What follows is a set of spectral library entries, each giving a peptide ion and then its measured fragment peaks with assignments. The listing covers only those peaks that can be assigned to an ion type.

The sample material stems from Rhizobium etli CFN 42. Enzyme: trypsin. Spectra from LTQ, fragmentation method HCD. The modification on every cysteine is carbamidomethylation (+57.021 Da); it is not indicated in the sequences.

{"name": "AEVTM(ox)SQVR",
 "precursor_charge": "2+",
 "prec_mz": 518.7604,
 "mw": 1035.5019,
 "peak_list": [[173.093, 529, "a2"], [173.129, 64, "int VT-CO"], [175.120, 487, "y1"], [201.088, 895, "b2"], [201.124, 153, "int VT"], [249.091, 39, "int TM(ox)"], [274.188, 66, "y2"], [300.157, 107, "b3"], [318.662, 39, "y5²⁺"], [360.180, 53, "y6-H2O²⁺"], [369.186, 209, "y6²⁺"], [402.248, 50, "y3"], [409.715, 111, "y7-H2O²⁺"], [418.720, 94, "y7²⁺"], [489.280, 380, "y4"], [572.318, 135, "y5-CH4SO"], [636.316, 424, "y5"], [673.366, 456, "y6-CH4SO"], [719.354, 45, "y6-H2O"], [737.364, 999, "y6"], [772.434, 314, "y7-CH4SO"], [836.433, 588, "y7"]]}
Match confidence: very high, 99%

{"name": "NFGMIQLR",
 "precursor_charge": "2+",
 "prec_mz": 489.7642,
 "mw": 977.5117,
 "peak_list": [[120.081, 257, "immonium F"], [175.120, 246, "y1"], [177.103, 30, "int FG-CO"], [205.098, 25, "int FG"], [217.138, 65, "int MI-CO"], [234.125, 546, "a2"], [245.092, 32, "b2-NH3"], [245.134, 38, "int MI"], [262.120, 144, "b2"], [288.204, 47, "y2"], [319.142, 91, "b3"], [416.263, 138, "y3"], [529.347, 218, "y4"], [660.389, 156, "y5"], [717.410, 999, "y6"], [864.482, 40, "y7"]]}
Match confidence: very high, 99%

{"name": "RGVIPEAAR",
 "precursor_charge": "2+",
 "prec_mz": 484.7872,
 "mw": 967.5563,
 "peak_list": [[112.088, 80, "immonium R-NH3"], [157.109, 129, "y1-H2O"], [158.093, 164, "y1-NH3"], [175.120, 999, "y1"], [229.130, 89, "y2-NH3"], [317.195, 257, "y3"], [426.284, 172, "b4"], [475.782, 87, "prec-H2O²⁺"], [476.275, 775, "prec-NH3²⁺"], [543.290, 203, "y5"], [624.389, 83, "a6"], [652.380, 352, "b6"], [723.419, 173, "b7"], [766.460, 163, "a8"], [794.456, 180, "b8"], [812.467, 272, "y8"]]}
Match confidence: very high, 99%

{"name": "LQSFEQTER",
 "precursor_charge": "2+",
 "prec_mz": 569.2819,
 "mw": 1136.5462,
 "peak_list": [[120.081, 36, "immonium F"], [175.120, 101, "y1"], [214.156, 16, "a2"], [216.099, 13, "int QS"], [225.124, 120, "b2-NH3"], [242.151, 207, "b2"], [304.163, 21, "y2"], [311.173, 19, "b3-H2O"], [312.157, 14, "b3-NH3"], [329.182, 27, "b3"], [388.185, 13, "y3-NH3"], [405.212, 41, "y3"], [503.735, 84, "y8-H2O²⁺"], [516.244, 13, "y4-NH3"], [533.271, 85, "y4"], [644.305, 15, "y5-H2O"], [662.314, 102, "y5"], [809.382, 154, "y6"], [878.403, 41, "y7-H2O"], [896.414, 999, "y7"], [1006.471, 17, "y8-H2O"], [1007.447, 110, "y8-NH3"], [1024.473, 50, "y8"]]}
Match confidence: very high, 99%

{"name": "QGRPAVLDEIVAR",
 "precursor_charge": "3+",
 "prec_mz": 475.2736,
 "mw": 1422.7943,
 "peak_list": [[175.120, 580, "y1"], [217.083, 77, "int DE-CO"], [229.119, 123, "int LD"], [245.078, 145, "int DE"], [246.157, 245, "y2"], [296.173, 90, "b6-H2O²⁺"], [305.178, 87, "b6²⁺"], [345.226, 621, "y3"], [358.163, 87, "int LDE"], [410.229, 199, "b8-H2O²⁺"], [458.310, 471, "y4"], [469.270, 204, "prec-H2O³⁺"], [469.604, 212, "prec-H2O³⁺ iso1"], [493.253, 215, "b5-NH3"], [510.281, 242, "b5"], [569.342, 111, "y5-H2O"], [581.355, 236, "a6"], [587.354, 486, "y5"], [592.322, 422, "b6-NH3"], [609.349, 738, "b6"], [648.378, 102, "y12²⁺"], [702.381, 999, "y6"], [722.434, 102, "b7"], [815.466, 208, "y7"], [820.437, 114, "b8-NH3"], [837.460, 192, "b8"], [949.477, 106, "b9-NH3"], [966.504, 188, "b9"]]}
Match confidence: very high, 99%

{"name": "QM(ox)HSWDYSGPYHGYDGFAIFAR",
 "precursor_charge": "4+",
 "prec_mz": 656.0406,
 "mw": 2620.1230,
 "peak_list": [[110.072, 128, "immonium H"], [120.082, 639, "immonium F"], [136.077, 594, "immonium Y"], [175.120, 189, "y1"], [246.157, 149, "y2"], [251.104, 85, "int YS"], [253.660, 87, "y4²⁺"], [376.199, 74, "y3-NH3"], [392.150, 145, "b6-H2O²⁺"], [393.226, 999, "y3"], [401.155, 120, "b6²⁺"], [506.311, 674, "y4"], [526.204, 70, "b8²⁺"], [577.349, 683, "y5"], [627.308, 169, "y11²⁺"], [757.368, 156, "y13²⁺"], [781.441, 177, "y7"], [783.292, 155, "b6-H2O"], [784.278, 251, "b6-NH3"], [785.880, 320, "y14²⁺"], [801.302, 197, "b6"], [829.392, 448, "y15²⁺"], [896.466, 137, "y8"], [910.929, 153, "y16²⁺"], [912.350, 66, "b15-NH3²⁺"], [940.361, 167, "b16-H2O²⁺"], [940.860, 322, "b16-NH3²⁺"], [949.369, 201, "b16²⁺"], [968.443, 128, "y17²⁺"], [1013.899, 79, "b17-H2O²⁺"], [1014.396, 177, "b17-NH3²⁺"], [1022.904, 84, "b17²⁺"], [1049.417, 89, "b18-H2O²⁺"], [1058.421, 69, "b18²⁺"], [1059.527, 92, "y9"], [1116.552, 377, "y10"], [1253.611, 100, "y11"]]}
Match confidence: very high, 98%